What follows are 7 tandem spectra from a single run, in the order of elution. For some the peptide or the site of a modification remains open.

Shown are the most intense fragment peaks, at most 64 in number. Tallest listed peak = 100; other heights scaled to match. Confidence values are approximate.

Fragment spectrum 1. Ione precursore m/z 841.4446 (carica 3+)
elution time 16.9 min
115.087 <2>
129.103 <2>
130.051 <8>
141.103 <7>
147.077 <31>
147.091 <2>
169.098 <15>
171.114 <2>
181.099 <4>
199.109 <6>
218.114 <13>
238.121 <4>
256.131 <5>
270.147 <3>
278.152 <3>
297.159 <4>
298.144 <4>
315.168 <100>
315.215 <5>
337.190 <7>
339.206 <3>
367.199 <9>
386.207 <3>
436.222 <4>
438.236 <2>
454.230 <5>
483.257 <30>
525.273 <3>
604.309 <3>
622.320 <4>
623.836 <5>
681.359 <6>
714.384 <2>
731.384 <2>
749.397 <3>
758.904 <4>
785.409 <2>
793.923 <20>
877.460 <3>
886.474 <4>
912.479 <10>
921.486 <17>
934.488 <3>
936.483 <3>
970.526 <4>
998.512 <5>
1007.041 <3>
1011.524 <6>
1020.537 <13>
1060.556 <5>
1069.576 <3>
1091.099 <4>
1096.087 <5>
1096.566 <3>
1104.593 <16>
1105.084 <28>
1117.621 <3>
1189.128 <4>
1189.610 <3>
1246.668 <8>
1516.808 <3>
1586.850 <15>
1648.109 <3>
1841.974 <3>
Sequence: KATIKYAHGFEPTAAPSAPTPAPAQ (high)
Bond coverage: 9 of 24
Fragment ions: y1 +Q at 147.077; y2 +A at 218.114; y3 +P at 315.168; y4 +A at 386.207; y5 +P at 483.257; y7 +PT at 681.359; y10 +PSA at 936.483; b10 at 1117.621; b11 +E at 1246.668; b11(2+) at 623.836; b15 at 1586.850; b15(2+) at 793.923; b18 +PSA at 1841.974; b18(2+) at 921.486; b20(2+) +PT at 1020.537; y1-NH3 at 130.051; y3-H2O at 297.159; y3-NH3 at 298.144; y12-H2O at 1060.556; b14-H2O(2+) at 749.397; b15-NH3(2+) at 785.409; b17-NH3(2+) at 877.460; b18-H2O(2+) at 912.479; b20-H2O(2+) at 1011.524; int. AP-CO at 141.103; int. AP at 169.098; int. PT-CO at 171.114; int. PT-H2O at 181.099; int. PT at 199.109; int. APS-H2O at 238.121; int. APS at 256.131; int. PTA at 270.147; int. PAPA at 337.190; int. APTP at 367.199; int. PTAAP at 438.236; int. PSAPT at 454.230; int. PTAAPS at 525.273

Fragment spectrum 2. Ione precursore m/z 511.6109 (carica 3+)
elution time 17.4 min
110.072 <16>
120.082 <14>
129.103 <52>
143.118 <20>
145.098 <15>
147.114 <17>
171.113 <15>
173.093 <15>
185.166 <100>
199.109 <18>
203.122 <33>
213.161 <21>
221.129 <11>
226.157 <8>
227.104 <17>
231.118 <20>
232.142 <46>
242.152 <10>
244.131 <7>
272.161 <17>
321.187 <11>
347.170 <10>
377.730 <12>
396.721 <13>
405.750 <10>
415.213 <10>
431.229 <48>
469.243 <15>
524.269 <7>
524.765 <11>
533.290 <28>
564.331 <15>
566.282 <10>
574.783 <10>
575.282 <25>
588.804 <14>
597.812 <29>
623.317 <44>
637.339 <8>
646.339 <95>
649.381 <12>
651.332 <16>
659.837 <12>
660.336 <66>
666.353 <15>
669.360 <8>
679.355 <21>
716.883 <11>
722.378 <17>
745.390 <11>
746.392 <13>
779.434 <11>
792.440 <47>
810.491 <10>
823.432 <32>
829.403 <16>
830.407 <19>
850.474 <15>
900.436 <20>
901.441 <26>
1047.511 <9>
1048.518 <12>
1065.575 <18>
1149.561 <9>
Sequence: AGLPEGGKTVLYDGR (very high)
Bond coverage: 8 of 14
Source protein: DNA-directed RNA polymerase subunit beta (rpoB, A0A8S0VVU2)
Fragment ions: y2 +GR at 232.142; y3 +D at 347.170; y5 +LY at 623.317; y6 +V at 722.378; y7 +T at 823.432; y10 +GGK at 1065.575; y10(2+) at 533.290; y11(2+) +E at 597.812; y12(2+) +P at 646.339; y12(3+) at 431.229; b3 +AGL at 242.152; y11-H2O(2+) at 588.804; y12-H2O(2+) at 637.339; int. PEGGK at 469.243
Further peaks fit a co-eluting peptide: VIGLTFAGNKDMHK, 3+, precursor 510.94. Ions: y1 at 147.114; b2 at 213.161; y3 at 415.213; y7 at 829.403; y8 at 900.436; y9 at 1047.511

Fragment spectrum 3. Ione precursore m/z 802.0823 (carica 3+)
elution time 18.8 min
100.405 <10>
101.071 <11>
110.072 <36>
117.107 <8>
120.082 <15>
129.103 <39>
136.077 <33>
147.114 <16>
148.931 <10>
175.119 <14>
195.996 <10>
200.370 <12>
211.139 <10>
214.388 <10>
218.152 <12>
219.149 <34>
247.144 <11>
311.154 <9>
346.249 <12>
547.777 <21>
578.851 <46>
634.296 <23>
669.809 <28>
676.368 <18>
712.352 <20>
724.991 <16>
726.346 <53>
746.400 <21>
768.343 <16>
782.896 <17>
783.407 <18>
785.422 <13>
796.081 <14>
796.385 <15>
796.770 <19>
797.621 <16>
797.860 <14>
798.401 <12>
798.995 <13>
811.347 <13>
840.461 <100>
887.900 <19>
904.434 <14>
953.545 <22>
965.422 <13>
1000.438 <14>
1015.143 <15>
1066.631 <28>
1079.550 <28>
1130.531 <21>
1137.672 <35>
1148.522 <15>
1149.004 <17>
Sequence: FVDDSKVSDHHALIPTEQPLR (high)
Bond coverage: 7 of 20
Source protein: DNA topoisomerase 3 (topB, A0A8S0VX17)
Fragment ions: y1 +R at 175.119; y7 at 840.461; y8 +I at 953.545; y9 +L at 1066.631; y10 +A at 1137.672; y19(2+) at 1079.550; b2 +FV at 247.144; b10 at 1130.531; b11(2+) +H at 634.296; b12(2+) +A at 669.809; b13(2+) +L at 726.346; b14(2+) +I at 782.896; a2 at 219.149; prec-H2O(3+) at 796.081; imm(Q) at 101.071; imm(H) at 110.072; imm(F) at 120.082

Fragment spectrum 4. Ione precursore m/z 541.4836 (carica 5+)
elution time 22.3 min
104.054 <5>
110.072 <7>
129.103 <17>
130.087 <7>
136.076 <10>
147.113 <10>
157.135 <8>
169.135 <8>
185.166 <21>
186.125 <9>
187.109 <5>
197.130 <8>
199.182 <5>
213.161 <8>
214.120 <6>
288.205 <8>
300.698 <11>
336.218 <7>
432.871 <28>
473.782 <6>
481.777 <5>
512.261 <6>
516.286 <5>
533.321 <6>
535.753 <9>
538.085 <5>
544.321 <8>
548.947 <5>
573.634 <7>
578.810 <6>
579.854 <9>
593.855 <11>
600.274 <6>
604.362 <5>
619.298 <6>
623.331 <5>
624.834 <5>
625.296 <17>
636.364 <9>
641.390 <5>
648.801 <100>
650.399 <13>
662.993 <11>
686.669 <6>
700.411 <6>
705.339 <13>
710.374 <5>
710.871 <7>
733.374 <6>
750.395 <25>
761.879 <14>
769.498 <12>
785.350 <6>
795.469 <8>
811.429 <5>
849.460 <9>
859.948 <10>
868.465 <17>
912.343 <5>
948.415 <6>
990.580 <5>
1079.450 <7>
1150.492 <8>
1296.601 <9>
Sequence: QIKYIAIDDSHSSGPELVNGEKFR (high)
Bond coverage: 8 of 23
Source protein: Aldehyde ferredoxin oxidoreductase (DEACI_1412, A0A8S0WN67)
Fragment ions: y6 at 750.395; y7 +V at 849.460; y8(2+) +L at 481.777; y11(2+) +GPE at 623.331; y13(2+) +SS at 710.374; y17(3+) at 625.296; y18(3+) +I at 662.993; y19(3+) +A at 686.669; y6-NH3 at 733.374; b4-NH3 at 516.286; b6-NH3 at 700.411; prec-NH3(5+) at 538.085; imm(H) at 110.072; imm(Y) at 136.076; y13(2+) iso1 at 710.871

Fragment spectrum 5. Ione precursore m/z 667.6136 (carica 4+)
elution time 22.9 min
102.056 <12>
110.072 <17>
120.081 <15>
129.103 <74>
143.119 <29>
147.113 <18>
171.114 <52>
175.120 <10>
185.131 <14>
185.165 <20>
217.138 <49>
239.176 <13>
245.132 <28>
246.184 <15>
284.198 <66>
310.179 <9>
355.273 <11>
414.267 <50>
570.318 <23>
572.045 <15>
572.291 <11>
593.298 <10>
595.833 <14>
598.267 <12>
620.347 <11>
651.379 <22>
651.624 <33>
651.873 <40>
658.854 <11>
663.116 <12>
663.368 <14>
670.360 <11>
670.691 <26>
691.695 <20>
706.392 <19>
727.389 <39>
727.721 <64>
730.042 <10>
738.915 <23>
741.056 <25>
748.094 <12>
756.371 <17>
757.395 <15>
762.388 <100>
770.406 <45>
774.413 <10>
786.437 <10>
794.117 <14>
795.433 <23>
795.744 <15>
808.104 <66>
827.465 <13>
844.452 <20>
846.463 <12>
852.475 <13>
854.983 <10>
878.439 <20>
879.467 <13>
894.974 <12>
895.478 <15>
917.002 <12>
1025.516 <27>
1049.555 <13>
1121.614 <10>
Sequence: VALVPDHFTPNKDIASAEQAKLM[+15.9949]R (high)
Bond coverage: 10 of 23
Source protein: 3-isopropylmalate dehydratase large subunit (leuC, A0A8S0XXE3)
Fragment ions: y1 +R at 175.120; y9 at 1049.555; y15(2+) at 844.452; y16(2+) +T at 894.974; y18(3+) +HF at 691.695; y19(3+) +D at 730.042; y20(3+) +P at 762.388; b2 +VA at 171.114; b3 +L at 284.198; b8 at 879.467; b14(2+) at 774.413; a2 at 143.119; prec-H2O(4+) at 663.116; int. PDHFT at 598.267; imm(E) at 102.056; imm(H) at 110.072; imm(F) at 120.081; prec-H2O(4+) iso1 at 663.368; y16(2+) iso1 at 895.478

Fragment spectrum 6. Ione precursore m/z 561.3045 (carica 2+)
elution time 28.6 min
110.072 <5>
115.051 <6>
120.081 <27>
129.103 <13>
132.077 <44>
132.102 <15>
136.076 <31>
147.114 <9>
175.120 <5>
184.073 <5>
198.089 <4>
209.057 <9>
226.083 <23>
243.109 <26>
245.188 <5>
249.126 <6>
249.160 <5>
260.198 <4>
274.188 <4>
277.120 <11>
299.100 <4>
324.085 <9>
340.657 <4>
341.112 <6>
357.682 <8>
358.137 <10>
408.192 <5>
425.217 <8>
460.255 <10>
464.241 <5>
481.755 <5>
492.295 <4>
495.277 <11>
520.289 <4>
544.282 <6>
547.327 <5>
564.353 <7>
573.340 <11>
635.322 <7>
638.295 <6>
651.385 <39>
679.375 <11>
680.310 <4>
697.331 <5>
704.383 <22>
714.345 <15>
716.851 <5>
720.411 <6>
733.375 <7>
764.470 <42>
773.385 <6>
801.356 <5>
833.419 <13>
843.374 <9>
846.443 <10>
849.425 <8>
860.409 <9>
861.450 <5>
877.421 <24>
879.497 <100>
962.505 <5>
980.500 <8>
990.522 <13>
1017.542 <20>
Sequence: NQDLSRYIL (very high)
Bond coverage: 7 of 8
Source protein: ATP-dependent protease ATPase subunit HslU (hslU, A0A8S0XZS8)
Fragment ions: y1 +L at 132.102; y2 +I at 245.188; y4 +RY at 564.353; y5 +S at 651.385; y6 +L at 764.470; y7 +D at 879.497; b2 +NQ at 243.109; b3 +D at 358.137; b6(2+) +LSR at 357.682; b7 +Y at 877.421; y4-NH3 at 547.327; y8-NH3 at 990.522; y8-H2O(2+) at 495.277; b2-NH3 at 226.083; b3-NH3 at 341.112; b6-NH3 at 697.331; a7 at 849.425; int. LSRY at 520.289; imm(Y) at 136.076
Further peaks fit a co-eluting peptide: AAFEMIGEVR, 2+, precursor 561.79. Ions: y1 at 175.120; y2 at 274.188; y4 at 460.255; y5 at 573.340; y6 at 704.383; y7 at 833.419

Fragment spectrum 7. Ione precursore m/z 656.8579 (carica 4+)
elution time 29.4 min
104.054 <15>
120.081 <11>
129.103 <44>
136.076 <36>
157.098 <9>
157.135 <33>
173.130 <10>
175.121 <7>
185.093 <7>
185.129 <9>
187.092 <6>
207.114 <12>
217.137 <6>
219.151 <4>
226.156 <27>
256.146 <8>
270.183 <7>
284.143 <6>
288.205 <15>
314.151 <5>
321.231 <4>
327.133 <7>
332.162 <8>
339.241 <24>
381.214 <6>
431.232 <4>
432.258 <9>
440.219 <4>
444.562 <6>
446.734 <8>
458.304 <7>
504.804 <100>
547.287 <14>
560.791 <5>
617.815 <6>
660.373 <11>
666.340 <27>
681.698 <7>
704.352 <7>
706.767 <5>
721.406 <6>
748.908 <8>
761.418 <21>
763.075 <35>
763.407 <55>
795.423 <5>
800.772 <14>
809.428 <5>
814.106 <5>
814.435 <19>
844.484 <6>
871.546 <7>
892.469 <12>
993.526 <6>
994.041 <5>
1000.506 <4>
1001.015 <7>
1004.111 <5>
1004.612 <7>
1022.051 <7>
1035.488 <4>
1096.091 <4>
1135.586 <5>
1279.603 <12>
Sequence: AIGVEVAHGGSILDYEAADGKLPLTK (low)
Fragment ions: y4 at 458.304; y24(3+) at 814.106; b2 +AI at 185.129; y1-H2O at 129.103; a2 at 157.135; imm(Y) at 136.076

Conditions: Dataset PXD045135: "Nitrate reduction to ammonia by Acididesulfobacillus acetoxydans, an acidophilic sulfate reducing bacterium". Species sampled: Acididesulfobacillus acetoxydans. Experimental condition: strain: DSM 29876; material: cells; medium: anoxic basal medium with glycerol and yeast extract; time: mid-exponential phase; treatment: sulfate as electron acceptor (20 mM sulfate). The proteins had been digested by trypsin. Setup: Orbitrap Exploris 480, HCD.